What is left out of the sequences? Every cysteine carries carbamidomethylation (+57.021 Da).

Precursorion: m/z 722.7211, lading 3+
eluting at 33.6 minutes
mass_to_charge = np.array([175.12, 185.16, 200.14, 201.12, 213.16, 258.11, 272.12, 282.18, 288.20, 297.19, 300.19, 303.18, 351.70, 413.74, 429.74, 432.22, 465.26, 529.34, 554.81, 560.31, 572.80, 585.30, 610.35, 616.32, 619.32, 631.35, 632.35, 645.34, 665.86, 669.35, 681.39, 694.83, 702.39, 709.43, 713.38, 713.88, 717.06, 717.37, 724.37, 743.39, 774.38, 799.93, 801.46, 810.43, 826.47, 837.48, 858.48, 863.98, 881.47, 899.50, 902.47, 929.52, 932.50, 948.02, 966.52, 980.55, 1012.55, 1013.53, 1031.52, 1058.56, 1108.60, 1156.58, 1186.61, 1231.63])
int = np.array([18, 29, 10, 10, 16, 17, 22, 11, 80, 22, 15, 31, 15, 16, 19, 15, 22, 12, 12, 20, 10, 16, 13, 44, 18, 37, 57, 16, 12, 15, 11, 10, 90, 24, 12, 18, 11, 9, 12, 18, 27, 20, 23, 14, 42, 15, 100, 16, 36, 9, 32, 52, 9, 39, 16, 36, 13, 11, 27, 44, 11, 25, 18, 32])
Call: AAEPAKIEAVQEAGVAAKEQR
Est. probability: 0.99
Modified residues: none; Formula: C92H156N28O32; Monoisotopic mass: 2165.1440 Da; Share of listed intensity explained: 61%; Protein match: Uncharacterized protein (A0A7M7IMA8); Protein positions: 329-349; Residues whose order the peaks leave open: none
Fragment assignments: 175.12: y(1), 200.14: AK internal, 258.11: QE internal, 272.12: b(3), 297.19: PAK internal, 303.18: y(2), 351.70: y(6) 2+, 429.74: y(8) 2+, 432.22: y(3), 465.26: y(9) 2+, 554.81: b(11) 2+, 560.31: y(4), 585.30: y(11)-NH3 2+, 610.35: PAKIEA internal, 619.32: b(12) 2+, 631.35: y(5), 632.35: y(18) 3+, 681.39: b(7), 702.39: y(6), 724.37: b(15)-NH3 2+, 743.39: y(14) 2+, 799.93: y(15) 2+, 801.46: y(7), 810.43: b(8), 858.48: y(8), 863.98: y(16) 2+, 881.47: b(9), 899.50: y(17) 2+, 929.52: y(9), 932.50: b(19) 2+, 948.02: y(18) 2+, 980.55: b(10), 1012.55: y(19) 2+, 1058.56: y(10), 1108.60: b(11), 1186.61: y(11)
Looks chimeric with: LVSLEKENQDLR, 2+, precursor 722.39. Ions: 213.16: b(2), 288.20: y(2), 300.19: b(3), 645.34: y(5), 774.38: y(6), 902.47: y(7), 1156.58: b(10), 1231.63: y(10)

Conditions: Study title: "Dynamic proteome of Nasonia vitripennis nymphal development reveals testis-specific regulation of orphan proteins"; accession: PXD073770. Sample organism: Nasonia vitripennis. The protease used was trypsin. Run on Q Exactive HF.